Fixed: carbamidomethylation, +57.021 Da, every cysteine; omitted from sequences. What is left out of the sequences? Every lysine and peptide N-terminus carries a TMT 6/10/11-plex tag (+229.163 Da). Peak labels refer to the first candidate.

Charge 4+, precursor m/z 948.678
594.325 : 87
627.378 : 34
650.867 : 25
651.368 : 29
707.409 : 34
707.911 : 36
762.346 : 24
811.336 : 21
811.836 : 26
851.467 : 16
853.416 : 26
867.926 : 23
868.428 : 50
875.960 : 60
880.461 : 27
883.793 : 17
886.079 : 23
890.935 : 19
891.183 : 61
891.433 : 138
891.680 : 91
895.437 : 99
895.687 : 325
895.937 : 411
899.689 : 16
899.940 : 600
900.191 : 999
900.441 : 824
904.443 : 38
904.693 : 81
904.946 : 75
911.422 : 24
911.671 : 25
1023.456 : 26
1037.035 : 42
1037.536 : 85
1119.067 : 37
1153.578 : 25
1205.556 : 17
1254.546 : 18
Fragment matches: 627.38 (y3 +NHK), 594.33 (b6 2+), 650.87 (b7 2+ +I), 707.41 (b8 2+ +L), 1037.04 (b14 2+), 811.34 (y11-H3PO4 2+), 651.37 (b7 2+ iso1), 707.91 (b8 2+ iso1), 811.84 (y11-H3PO4 2+ iso1), 1037.54 (b14 2+ iso1)
Proposed peptides:
- KQENNDILTTNNNDYS[Phospho]HDNS[Phospho]NDNHK: likely, 80%
- KQENNDILTTNNNDY[Phospho]SHDNS[Phospho]NDNHK: unlikely, 5%
Protein: Phosphoglycerate mutase (PF3D7_1409600, Q8ILZ9); Residues: 337-361

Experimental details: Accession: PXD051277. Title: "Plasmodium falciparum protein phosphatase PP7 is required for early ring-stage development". The sample is from Plasmodium falciparum 3D7. The sample: strain: 3D7 DiCre PP7-HA:loxP; material: schizonts (saponin-lysed parasite pellet); medium: RPMI 1640 with Albumax II in human erythrocytes; extract: SMOAC phosphopeptide enrichment, basic reversed-phase fractionation; tmt channels: vehicle (DMSO) vs rapamycin-induced PP7 disruption, 5 each; fraction: fraction 4. The peptides come from proteins digested with trypsin. The spectra come from Orbitrap Eclipse, and fragmentation was by CID.